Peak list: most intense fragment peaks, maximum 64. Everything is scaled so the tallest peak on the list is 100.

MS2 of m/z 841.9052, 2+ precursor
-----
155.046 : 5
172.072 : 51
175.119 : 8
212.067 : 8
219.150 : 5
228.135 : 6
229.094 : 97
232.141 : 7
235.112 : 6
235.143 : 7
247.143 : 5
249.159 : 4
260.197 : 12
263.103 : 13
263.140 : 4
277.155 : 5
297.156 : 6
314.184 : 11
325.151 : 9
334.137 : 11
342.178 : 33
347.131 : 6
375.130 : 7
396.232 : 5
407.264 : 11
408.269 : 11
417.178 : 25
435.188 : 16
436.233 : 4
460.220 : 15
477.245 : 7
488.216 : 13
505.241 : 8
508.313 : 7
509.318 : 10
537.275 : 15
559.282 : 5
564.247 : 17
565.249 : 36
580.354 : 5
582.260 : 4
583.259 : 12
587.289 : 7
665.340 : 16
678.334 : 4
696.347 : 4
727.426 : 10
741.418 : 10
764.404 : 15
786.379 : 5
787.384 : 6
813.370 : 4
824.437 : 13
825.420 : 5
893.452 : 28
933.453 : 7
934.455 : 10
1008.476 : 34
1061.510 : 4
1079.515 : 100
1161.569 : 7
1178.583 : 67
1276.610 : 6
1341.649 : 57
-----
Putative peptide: NGGLYVADEVQTGFGR, good
Precursor mass error: -6.0 ppm
Peaks accounted for:
-----
155.046 : 5 "b2-NH3"
172.072 : 51 "b2"
175.119 : 8 "y1"
212.067 : 8 "b3-NH3"
219.150 : 5 "?"
228.135 : 6 "internal VQ"
229.094 : 97 "b3"
232.141 : 7 "y2"
235.112 : 6 "?"
235.143 : 7 "internal YV-CO"
247.143 : 5 "?"
249.159 : 4 "internal LY-CO"
260.197 : 12 "?"
263.103 : 13 "?"
263.140 : 4 "internal YV"
277.155 : 5 "internal LY"
297.156 : 6 "?"
314.184 : 11 "a4"
325.151 : 9 "b4-NH3"
334.137 : 11 "?"
342.178 : 33 "b4"
347.131 : 6 "?"
375.130 : 7 "?"
396.232 : 5 "?"
407.264 : 11 "?"
408.269 : 11 "?"
417.178 : 25 "?"
435.188 : 16 "?"
436.233 : 4 "y4"
460.220 : 15 "?"
477.245 : 7 "a5"
488.216 : 13 "b5-NH3"
505.241 : 8 "b5"
508.313 : 7 "?"
509.318 : 10 "?"
537.275 : 15 "y5"
559.282 : 5 "?"
564.247 : 17 "?"
565.249 : 36 "?"
580.354 : 5 "?"
582.260 : 4 "?"
583.259 : 12 "?"
587.289 : 7 "b6-NH3"
665.340 : 16 "y6"
678.334 : 4 "?"
696.347 : 4 "?"
727.426 : 10 "?"
741.418 : 10 "?"
764.404 : 15 "y7"
786.379 : 5 "?"
787.384 : 6 "?"
813.370 : 4 "?"
824.437 : 13 "?"
825.420 : 5 "?"
893.452 : 28 "y8"
933.453 : 7 "?"
934.455 : 10 "?"
1008.476 : 34 "y9"
1061.510 : 4 "y10-H2O"
1079.515 : 100 "y10"
1161.569 : 7 "?"
1178.583 : 67 "y11"
1276.610 : 6 "?"
1341.649 : 57 "y12"
-----

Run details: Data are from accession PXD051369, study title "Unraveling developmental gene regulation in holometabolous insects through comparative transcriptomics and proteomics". The sample material stems from Bombyx mori. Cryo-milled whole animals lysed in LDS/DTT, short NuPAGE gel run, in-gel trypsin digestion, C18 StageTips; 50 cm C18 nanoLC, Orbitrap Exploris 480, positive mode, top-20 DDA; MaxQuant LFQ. Experimental condition: material: whole animal; time: pupa, day 3 post-pupation; stage: pupa. Enzyme: trypsin. Data were collected with HCD fragmentation on Orbitrap Exploris 480.